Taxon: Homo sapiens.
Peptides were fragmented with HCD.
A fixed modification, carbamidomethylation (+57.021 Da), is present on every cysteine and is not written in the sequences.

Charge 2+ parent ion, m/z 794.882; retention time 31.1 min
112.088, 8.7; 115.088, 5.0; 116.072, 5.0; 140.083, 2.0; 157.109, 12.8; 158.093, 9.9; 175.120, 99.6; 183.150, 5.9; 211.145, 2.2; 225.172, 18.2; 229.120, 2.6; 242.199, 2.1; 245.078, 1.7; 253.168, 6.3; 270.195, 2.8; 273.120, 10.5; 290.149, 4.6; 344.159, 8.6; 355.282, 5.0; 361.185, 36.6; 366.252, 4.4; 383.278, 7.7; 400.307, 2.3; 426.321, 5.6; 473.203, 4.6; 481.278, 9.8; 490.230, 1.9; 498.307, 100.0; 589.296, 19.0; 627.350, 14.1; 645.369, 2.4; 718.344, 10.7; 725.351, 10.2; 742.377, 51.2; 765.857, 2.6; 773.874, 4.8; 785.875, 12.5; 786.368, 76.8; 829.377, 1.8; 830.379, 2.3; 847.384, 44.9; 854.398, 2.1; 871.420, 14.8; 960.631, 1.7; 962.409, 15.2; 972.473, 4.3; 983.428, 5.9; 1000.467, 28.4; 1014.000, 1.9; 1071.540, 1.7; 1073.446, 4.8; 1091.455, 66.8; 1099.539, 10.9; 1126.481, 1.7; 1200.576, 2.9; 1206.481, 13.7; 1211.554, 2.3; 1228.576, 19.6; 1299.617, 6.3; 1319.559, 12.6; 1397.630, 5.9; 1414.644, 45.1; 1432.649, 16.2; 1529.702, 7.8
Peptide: RIIDEDEEVEADR (99%)
PTMs: none | Order taken from the database: none
Labelled peaks:
112.088  Imm-R-NH3
157.109  y1-H2O
158.093  y1-NH3
175.120  y1
229.120  internal ID
242.199  a2
245.078  internal DE
253.168  b2-NH3
270.195  b2
273.120  y2-NH3
290.149  y2
344.159  y3-NH3
355.282  a3
361.185  y3
366.252  b3-NH3
383.278  b3
473.203  y4-NH3
481.278  b4-NH3
490.230  y4
498.307  b4
589.296  y5
627.350  b5
718.344  y6
725.351  b6-NH3
742.377  b6
785.875  prec-H2O++
786.368  prec-NH3++
829.377  y7-H2O
847.384  y7
854.398  b7-NH3
871.420  b7
962.409  y8
972.473  a8
983.428  b8-NH3
1000.467  b8
1071.540  a9
1073.446  y9-H2O
1091.455  y9
1099.539  b9
1200.576  a10
1206.481  y10
1211.554  b10-NH3
1228.576  b10
1299.617  b11
1319.559  y11
1397.630  b12-NH3
1414.644  b12
1432.649  y12